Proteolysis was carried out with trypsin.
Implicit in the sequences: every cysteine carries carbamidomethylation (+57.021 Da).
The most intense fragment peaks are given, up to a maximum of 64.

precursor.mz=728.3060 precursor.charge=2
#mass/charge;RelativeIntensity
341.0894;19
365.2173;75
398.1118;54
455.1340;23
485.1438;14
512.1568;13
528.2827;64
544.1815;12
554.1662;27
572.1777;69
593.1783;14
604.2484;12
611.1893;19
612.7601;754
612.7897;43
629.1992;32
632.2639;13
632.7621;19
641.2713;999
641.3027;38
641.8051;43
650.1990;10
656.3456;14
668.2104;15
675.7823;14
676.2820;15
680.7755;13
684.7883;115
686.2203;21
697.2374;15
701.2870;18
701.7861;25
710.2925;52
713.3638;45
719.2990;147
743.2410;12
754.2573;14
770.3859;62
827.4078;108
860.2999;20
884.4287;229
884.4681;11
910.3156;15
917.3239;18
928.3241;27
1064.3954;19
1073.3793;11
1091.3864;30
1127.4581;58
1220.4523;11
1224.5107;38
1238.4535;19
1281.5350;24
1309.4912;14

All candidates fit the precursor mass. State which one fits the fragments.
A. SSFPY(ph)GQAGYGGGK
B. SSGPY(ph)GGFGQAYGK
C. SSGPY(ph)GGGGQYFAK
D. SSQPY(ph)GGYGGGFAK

C, sequence SSGPY(ph)GGGGQYFAK. Matched b and y ions by option: 4 for A, 13 for B, 21 for C and 7 for D.

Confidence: secure, 99%
Matched peaks:
m/z 365.2173: y3 +FAK
m/z 528.2827: y4 +Y
m/z 656.3456: y5 +Q
m/z 713.3638: y6 +G
m/z 770.3859: y7 +G
m/z 827.4078: y8 +G
m/z 884.4287: y9 +G
m/z 1127.4581: y10 +Y(ph)
m/z 1224.5107: y11 +P
m/z 612.7601: y11(2+)
m/z 1281.5350: y12 +G
m/z 641.2713: y12(2+)
m/z 684.7883: y13(2+) +S
m/z 572.1777: b5
m/z 629.1992: b6 +G
m/z 686.2203: b7 +G
m/z 743.2410: b8 +G
m/z 928.3241: b10 +GQ
m/z 1091.3864: b11 +Y
m/z 1238.4535: b12 +F
m/z 1309.4912: b13 +A
m/z 604.2484: y11-NH3(2+)
m/z 632.7621: y12-NH3(2+)
m/z 675.7823: y13-H2O(2+)
m/z 554.1662: b5-H2O
m/z 611.1893: b6-H2O
m/z 668.2104: b7-H2O
m/z 910.3156: b10-H2O
m/z 1073.3793: b11-H2O
m/z 1220.4523: b12-H2O
m/z 544.1815: a5
m/z 719.2990: p-H2O(2+)
m/z 341.0894: int(PY(ph))
m/z 398.1118: int(GPY(ph))
m/z 455.1340: int(GPY(ph)G)
m/z 485.1438: int(SGPY(ph))
m/z 512.1568: int(PY(ph)GGG)
m/z 676.2820: y13-H2O(2+) isotope